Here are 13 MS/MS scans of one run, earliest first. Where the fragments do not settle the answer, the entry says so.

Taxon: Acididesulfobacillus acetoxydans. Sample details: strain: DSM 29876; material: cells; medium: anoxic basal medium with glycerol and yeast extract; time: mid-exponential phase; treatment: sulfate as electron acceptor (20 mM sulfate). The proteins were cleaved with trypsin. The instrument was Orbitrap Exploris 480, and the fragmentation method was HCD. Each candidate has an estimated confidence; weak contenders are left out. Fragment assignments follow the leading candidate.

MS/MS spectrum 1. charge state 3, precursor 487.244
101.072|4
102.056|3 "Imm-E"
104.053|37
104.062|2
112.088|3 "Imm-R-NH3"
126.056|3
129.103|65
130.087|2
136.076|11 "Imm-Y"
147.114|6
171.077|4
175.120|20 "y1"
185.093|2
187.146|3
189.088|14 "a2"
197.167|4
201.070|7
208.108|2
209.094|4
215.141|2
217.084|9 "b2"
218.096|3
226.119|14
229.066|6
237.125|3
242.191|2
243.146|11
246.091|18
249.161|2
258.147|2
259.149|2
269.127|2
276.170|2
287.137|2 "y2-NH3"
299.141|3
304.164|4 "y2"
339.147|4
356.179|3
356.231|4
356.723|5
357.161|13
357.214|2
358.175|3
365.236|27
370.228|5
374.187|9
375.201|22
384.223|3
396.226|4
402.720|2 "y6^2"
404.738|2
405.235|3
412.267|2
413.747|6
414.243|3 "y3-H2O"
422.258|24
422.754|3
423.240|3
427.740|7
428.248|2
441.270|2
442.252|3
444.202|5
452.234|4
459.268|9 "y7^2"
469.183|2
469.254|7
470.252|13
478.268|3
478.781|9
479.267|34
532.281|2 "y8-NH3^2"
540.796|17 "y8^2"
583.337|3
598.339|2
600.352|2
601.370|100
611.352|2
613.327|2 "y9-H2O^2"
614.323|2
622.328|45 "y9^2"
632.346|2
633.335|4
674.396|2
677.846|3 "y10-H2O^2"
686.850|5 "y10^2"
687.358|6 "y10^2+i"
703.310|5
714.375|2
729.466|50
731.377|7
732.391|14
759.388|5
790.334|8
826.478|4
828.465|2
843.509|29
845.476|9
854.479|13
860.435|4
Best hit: SEYYLSREKER
Estimated probability: 0.90
Modified residues: none
Source protein: Methyltransferase domain protein (DEACI_2052, A0A8S0XD67)
Taxon: Acididesulfobacillus acetoxydans
Residues the ladder does not order: S6-K9
Likely co-fragmented peptide: MNKILAER (2+), giving 246.091 b2, 374.187 b3, 375.201 y3, 601.370 y5, 729.466 y6, 843.509 y7

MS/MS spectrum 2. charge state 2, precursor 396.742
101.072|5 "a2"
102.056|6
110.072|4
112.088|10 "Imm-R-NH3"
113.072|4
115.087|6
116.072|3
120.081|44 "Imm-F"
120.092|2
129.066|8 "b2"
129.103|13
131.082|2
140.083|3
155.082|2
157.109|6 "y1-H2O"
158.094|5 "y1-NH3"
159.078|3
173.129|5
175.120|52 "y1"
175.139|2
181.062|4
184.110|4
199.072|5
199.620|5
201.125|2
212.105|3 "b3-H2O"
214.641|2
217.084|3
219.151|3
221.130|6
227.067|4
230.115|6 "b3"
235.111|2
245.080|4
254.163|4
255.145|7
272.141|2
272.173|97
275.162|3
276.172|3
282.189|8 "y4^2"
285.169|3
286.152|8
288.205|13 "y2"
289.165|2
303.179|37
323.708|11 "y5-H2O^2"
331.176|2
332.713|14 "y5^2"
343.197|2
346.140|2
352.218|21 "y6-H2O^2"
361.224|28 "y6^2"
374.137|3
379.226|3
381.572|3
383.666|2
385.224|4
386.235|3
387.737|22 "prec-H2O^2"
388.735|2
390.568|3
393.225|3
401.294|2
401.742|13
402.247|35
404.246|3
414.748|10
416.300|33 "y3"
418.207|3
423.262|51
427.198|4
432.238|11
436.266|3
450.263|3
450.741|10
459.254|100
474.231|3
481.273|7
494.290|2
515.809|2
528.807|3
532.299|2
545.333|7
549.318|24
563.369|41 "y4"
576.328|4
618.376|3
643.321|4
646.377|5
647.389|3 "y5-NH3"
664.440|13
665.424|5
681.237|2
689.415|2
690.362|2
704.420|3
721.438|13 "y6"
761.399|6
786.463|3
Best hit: AGTFKLR
Estimated probability: 0.99
Modified residues: none
Source protein: ATP synthase epsilon chain (atpC, A0A8S0Y1N7)
Taxon: Acididesulfobacillus acetoxydans
Residues the ladder does not order: none

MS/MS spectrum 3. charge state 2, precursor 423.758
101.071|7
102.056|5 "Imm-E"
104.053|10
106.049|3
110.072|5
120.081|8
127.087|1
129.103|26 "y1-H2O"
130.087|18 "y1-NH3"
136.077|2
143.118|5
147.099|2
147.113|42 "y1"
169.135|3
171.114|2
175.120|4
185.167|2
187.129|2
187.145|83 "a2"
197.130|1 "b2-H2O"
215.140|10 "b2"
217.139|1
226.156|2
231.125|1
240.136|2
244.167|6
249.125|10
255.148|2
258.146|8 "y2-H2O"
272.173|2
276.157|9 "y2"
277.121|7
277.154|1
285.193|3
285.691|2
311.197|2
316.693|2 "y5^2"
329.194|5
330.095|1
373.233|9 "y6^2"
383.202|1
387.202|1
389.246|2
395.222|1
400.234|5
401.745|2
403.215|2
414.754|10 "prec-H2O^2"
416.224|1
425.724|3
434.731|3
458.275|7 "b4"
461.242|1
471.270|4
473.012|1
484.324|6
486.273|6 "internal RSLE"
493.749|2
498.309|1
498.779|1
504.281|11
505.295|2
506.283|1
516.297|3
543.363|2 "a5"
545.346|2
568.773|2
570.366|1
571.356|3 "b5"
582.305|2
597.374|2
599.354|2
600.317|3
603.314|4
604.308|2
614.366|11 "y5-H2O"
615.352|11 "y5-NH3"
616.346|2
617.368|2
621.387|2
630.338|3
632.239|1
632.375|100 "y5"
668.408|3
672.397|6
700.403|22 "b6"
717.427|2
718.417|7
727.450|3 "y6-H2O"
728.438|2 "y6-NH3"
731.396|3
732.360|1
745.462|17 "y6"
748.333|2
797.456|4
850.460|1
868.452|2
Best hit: TLRSLEK
Estimated probability: 0.75
Close rivals: TLSRLEK (0.20)
The order of two neighbouring residues is in doubt.
Likely co-fragmented peptide: VLREVAEAAGPR (3+), giving 175.120 y1, 272.173 y2, 329.194 y3, 400.234 y4, 471.270 y5, 498.309 b4, 597.374 b5, 600.317 y6, 668.408 b6, 797.456 b7

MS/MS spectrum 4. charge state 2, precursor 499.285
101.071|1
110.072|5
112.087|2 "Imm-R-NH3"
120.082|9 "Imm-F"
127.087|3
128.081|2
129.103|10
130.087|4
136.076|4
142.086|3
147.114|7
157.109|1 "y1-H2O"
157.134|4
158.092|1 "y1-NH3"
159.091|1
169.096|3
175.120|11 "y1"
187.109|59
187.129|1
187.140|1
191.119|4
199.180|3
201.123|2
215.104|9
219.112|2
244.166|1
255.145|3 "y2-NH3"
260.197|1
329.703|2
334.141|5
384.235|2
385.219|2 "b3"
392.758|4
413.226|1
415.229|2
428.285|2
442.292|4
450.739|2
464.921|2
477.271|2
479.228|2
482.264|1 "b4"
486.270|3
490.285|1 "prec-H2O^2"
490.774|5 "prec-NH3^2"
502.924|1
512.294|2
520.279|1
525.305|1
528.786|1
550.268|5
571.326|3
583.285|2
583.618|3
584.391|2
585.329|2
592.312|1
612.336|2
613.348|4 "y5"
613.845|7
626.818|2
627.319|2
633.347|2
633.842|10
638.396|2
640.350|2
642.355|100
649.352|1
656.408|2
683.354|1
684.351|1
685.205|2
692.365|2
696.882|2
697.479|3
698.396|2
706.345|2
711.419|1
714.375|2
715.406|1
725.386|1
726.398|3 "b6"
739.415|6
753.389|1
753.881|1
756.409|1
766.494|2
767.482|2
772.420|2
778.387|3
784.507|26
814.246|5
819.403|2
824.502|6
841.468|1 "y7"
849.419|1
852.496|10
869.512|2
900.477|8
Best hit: RVEPPFPR
Estimated probability: 0.90
Modified residues: none
Source protein: Alanine--tRNA ligase (alaS, A0A8S0WYL7)
Taxon: Acididesulfobacillus acetoxydans
Residues the ladder does not order: V2-E3, P5-F6
Likely co-fragmented peptide: FADIAGAM(+15.99)GK (2+), giving 147.114 y1, 219.112 b2, 334.141 b3, 479.228 y5, 550.268 y6, 849.419 y9

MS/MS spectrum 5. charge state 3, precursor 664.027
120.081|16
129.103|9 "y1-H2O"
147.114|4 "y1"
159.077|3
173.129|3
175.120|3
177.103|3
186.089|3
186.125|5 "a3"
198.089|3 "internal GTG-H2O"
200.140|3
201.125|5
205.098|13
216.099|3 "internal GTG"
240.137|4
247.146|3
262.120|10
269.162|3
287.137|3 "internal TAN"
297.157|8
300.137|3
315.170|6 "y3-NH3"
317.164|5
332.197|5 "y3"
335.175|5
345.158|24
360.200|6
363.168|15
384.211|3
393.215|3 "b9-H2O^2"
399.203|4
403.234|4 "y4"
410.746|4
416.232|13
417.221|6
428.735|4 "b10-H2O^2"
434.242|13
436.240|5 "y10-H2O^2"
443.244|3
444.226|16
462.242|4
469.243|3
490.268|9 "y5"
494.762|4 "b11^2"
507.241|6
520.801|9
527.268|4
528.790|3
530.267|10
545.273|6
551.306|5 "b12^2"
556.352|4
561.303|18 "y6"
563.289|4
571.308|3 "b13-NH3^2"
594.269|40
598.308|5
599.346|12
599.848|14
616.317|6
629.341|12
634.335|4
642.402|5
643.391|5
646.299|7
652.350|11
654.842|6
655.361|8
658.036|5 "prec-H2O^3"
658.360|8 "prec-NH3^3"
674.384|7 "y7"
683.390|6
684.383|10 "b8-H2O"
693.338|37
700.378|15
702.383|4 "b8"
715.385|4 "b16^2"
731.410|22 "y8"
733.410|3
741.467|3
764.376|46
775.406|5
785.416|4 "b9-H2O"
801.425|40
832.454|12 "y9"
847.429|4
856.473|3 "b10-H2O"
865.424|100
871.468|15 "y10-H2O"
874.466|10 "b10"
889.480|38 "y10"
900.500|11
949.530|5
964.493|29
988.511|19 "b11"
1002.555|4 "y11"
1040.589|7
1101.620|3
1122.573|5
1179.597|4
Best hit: GGVGKTTTTANLGTGLASAGQK
Estimated probability: 0.99
Modified residues: none
Source protein: Septum site-determining protein MinD (DEACI_0055, A0A8S0VVG4)
Taxon: Acididesulfobacillus acetoxydans
Residues the ladder does not order: G1-T8, T9-A10, G20-Q21
Likely co-fragmented peptide: FGGTVTAVSM(+15.99)GGAR (2+), giving 175.120 y1, 205.098 b2, 262.120 b3, 360.200 y4, 363.168 b4, 462.242 b5, 507.241 y5, 563.289 b6, 594.269 y6, 693.338 y7, 764.376 y8, 865.424 y9, 964.493 y10

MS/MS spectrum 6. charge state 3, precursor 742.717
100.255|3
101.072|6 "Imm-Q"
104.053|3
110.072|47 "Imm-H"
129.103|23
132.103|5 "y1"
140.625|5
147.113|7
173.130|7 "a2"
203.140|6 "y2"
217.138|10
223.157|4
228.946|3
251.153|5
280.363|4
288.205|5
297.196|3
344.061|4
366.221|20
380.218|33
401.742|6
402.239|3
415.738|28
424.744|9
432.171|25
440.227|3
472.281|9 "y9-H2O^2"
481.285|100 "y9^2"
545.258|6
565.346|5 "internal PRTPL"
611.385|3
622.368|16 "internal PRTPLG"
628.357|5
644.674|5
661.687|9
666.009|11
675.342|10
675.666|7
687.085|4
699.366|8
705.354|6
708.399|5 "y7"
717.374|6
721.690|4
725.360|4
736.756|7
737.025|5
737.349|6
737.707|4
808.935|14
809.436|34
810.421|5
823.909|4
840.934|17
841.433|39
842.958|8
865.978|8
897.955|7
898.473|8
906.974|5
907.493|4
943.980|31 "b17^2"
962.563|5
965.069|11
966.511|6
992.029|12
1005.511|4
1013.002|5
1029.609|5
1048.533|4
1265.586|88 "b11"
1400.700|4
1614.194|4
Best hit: SLQTSQREYGDPRTPLGHAL
Estimated probability: 0.90
Modified residues: none
Source protein: 6-hydroxymethylpterin diphosphokinase MptE-like (DEACI_2056, A0A8S0WI92)
Taxon: Acididesulfobacillus acetoxydans
Residues the ladder does not order: S1-D11, P12-R13, T14-G17

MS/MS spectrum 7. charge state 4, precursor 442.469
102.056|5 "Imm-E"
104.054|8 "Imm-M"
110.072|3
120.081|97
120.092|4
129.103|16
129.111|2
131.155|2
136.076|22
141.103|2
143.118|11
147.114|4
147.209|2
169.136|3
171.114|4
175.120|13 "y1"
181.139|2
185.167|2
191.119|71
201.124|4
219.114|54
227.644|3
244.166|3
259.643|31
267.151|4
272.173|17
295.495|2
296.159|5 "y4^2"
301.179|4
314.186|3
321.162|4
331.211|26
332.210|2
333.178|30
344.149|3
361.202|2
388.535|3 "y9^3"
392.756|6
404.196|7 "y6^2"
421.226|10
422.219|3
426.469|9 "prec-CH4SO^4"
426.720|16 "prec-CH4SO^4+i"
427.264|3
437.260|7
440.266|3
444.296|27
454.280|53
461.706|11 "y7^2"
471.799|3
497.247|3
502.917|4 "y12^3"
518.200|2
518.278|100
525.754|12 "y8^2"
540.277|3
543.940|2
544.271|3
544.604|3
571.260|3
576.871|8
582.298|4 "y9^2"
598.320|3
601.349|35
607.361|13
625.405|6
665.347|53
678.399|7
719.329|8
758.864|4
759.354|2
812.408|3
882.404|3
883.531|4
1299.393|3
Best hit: M(+15.99)IEDVLKDSEERMR
Estimated probability: 0.90
Modified residues: oxidation on M1
Source protein: Ribosome-recycling factor (frr, A0A8S0WHA8)
Taxon: Acididesulfobacillus acetoxydans
Residues the ladder does not order: M1-I2, E3-V5, S9-E10, E11-M13

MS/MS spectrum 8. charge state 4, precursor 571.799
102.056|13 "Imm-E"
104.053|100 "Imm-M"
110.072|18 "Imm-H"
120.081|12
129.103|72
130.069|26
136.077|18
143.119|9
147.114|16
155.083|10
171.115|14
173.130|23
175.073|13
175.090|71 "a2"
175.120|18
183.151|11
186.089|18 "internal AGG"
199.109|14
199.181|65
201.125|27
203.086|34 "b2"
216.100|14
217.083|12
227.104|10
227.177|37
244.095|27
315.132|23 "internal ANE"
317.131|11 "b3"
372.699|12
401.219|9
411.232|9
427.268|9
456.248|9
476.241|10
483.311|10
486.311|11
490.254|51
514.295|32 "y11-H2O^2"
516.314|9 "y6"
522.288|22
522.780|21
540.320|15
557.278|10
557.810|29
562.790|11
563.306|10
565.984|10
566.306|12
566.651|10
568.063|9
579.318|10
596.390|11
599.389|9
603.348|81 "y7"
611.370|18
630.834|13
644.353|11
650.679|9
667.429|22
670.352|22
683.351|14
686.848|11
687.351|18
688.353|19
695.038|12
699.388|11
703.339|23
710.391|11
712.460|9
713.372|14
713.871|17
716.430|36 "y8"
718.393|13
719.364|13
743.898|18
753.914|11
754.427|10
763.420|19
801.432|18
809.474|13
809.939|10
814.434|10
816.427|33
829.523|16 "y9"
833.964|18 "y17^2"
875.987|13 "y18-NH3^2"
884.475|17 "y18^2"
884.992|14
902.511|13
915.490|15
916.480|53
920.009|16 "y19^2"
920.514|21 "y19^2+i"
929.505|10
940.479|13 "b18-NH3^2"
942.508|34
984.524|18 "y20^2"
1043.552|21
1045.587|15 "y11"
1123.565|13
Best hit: MANEATDAHAKVSELISKAGGIA
Estimated probability: 0.90
Modified residues: none
Source protein: Spore coat protein CotF-like (DEACI_2497, A0A8S0W3M0)
Taxon: Acididesulfobacillus acetoxydans
Residues the ladder does not order: M1-A2, D7-V12, S13-E14, K18-A23
Likely co-fragmented peptide: LLISGNAQVIMPYHR (3+), giving 175.120 y1, 227.177 b2, 703.339 y5, 816.427 y6, 915.490 y7, 1043.552 y8

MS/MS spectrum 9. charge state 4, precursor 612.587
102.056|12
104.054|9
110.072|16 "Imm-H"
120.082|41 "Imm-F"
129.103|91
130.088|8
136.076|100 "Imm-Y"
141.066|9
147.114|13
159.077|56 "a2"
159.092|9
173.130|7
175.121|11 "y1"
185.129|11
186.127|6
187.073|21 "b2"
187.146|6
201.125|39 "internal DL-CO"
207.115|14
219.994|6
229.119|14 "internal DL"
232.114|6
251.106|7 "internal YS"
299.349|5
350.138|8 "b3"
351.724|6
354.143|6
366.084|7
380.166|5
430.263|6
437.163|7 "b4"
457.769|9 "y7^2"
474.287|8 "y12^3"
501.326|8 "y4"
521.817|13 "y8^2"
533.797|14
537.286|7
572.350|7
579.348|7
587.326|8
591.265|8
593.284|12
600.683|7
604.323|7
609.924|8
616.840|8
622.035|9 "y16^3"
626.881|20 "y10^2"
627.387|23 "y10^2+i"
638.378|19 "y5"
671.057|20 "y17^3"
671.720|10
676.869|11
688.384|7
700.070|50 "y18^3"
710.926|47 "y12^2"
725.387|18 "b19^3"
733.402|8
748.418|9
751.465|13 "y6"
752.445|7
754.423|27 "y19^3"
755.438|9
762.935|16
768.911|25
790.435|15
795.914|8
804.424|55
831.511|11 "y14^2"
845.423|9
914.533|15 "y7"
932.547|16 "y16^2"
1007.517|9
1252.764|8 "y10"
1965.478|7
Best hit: DAYSFSDLKPAPIKYIHQVVR
Estimated probability: 0.99
Modified residues: none
Source protein: Pyrimidine-nucleoside phosphorylase (DEACI_1291, A0A8S0W2D9)
Taxon: Acididesulfobacillus acetoxydans
Residues the ladder does not order: D1-A2, S6-D7, L8-K9, P10-A11, P12-I13, Q18-V19

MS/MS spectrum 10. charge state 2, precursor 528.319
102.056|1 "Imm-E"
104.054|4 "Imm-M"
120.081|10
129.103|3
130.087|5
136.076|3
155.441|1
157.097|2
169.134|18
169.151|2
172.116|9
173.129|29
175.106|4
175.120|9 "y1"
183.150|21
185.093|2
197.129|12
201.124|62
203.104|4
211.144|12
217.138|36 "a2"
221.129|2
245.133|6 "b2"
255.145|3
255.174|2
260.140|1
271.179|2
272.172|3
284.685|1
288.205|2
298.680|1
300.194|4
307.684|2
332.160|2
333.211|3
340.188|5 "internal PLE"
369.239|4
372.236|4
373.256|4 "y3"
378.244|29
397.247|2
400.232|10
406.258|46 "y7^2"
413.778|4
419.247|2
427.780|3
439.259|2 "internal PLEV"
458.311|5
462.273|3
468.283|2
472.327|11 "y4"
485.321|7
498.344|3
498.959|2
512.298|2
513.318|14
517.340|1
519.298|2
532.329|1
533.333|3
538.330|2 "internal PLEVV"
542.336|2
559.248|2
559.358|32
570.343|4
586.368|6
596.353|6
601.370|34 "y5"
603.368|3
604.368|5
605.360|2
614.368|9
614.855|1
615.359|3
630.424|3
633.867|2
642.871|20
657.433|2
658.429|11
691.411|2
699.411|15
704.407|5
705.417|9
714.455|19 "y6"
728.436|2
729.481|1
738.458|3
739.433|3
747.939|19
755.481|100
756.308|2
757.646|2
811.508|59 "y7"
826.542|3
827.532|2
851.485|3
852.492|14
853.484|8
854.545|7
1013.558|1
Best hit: MIPLEVVVR
Estimated probability: 0.99
Modified residues: none
Source protein: Phosphoribosylaminoimidazole-succinocarboxamide synthase (purC, A0A8S0W7N9)
Taxon: Acididesulfobacillus acetoxydans
Residues the ladder does not order: M1-I2
Likely co-fragmented peptide: SLVPVTGLLR (2+), giving 201.124 b2, 288.205 y2, 300.194 b3, 397.247 b4, 458.311 y4, 559.358 y5, 658.429 y6, 755.481 y7, 854.545 y8

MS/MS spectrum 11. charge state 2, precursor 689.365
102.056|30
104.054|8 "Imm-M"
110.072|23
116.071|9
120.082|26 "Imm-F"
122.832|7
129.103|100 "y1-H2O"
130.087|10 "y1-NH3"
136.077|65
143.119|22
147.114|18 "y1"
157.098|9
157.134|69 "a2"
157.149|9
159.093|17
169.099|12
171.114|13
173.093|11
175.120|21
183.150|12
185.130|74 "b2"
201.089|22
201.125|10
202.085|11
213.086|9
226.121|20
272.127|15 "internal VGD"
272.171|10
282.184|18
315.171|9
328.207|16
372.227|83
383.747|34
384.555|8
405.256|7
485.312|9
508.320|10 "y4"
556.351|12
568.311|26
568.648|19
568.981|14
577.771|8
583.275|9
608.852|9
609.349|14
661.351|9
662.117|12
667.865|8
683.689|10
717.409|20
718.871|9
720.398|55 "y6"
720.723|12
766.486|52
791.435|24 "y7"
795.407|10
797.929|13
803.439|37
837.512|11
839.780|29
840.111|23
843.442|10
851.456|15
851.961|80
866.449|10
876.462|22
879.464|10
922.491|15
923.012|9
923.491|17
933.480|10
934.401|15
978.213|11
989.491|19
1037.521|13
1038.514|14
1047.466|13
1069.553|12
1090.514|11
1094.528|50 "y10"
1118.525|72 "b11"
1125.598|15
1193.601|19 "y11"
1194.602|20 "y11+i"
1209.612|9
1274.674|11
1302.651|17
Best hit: IAVGDMAPDFTLK
Estimated probability: 0.99
Modified residues: none
Source protein: Alkyl hydroperoxide reductase subunit C-like protein (DEACI_2632, A0A8S0X5W7)
Taxon: Acididesulfobacillus acetoxydans
Residues the ladder does not order: I1-A2, G4-M6, P8-D9, F10-T11

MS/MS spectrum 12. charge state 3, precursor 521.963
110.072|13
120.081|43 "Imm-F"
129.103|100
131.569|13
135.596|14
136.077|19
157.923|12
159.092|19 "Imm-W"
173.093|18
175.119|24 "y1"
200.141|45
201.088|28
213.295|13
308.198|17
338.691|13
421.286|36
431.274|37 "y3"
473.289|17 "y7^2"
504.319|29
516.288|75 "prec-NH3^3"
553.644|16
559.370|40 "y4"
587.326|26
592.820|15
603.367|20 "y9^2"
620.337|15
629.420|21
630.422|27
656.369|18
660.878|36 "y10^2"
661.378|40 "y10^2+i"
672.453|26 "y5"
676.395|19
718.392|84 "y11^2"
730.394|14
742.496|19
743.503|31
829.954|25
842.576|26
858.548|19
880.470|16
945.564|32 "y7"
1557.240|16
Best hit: KDDFLSWLKKQR
Estimated probability: 0.99
Modified residues: none
Source protein: 4Fe-4S ferredoxin-type, iron-sulphur binding domain protein (DEACI_4124, A0A8S0X1U4)
Taxon: Acididesulfobacillus acetoxydans
Residues the ladder does not order: F4-L5, S6-W7, K10-Q11

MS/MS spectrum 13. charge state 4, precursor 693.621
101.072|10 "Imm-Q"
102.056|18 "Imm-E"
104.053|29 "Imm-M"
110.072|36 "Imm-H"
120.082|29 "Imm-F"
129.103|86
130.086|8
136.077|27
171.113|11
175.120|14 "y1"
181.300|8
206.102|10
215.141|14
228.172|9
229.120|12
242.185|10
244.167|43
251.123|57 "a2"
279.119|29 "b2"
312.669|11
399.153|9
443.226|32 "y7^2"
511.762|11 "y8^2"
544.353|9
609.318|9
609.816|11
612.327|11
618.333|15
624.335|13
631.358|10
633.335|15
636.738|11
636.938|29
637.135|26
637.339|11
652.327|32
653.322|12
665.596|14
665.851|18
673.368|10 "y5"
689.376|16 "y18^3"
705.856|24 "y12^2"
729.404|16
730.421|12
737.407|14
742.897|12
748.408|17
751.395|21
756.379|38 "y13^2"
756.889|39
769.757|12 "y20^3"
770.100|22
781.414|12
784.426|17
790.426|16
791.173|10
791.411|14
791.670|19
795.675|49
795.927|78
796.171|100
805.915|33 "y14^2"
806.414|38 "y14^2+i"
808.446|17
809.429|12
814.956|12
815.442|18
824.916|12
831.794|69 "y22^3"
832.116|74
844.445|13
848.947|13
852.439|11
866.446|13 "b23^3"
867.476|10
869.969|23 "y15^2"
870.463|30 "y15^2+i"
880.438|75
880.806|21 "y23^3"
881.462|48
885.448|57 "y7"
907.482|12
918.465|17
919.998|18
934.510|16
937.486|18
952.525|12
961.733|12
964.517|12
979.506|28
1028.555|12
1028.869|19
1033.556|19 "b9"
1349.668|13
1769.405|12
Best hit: MFADLKDIVKVTTSVTHPDQEQLR
Estimated probability: 0.99
Modified residues: none
Source protein: PrkA serine protein kinase C-terminal domain (DEACI_1900, A0A8S0XBH5)
Taxon: Acididesulfobacillus acetoxydans
Residues the ladder does not order: A3-D4, L5-K6, D7-V9, T13-T16, P18-D19, Q20-L23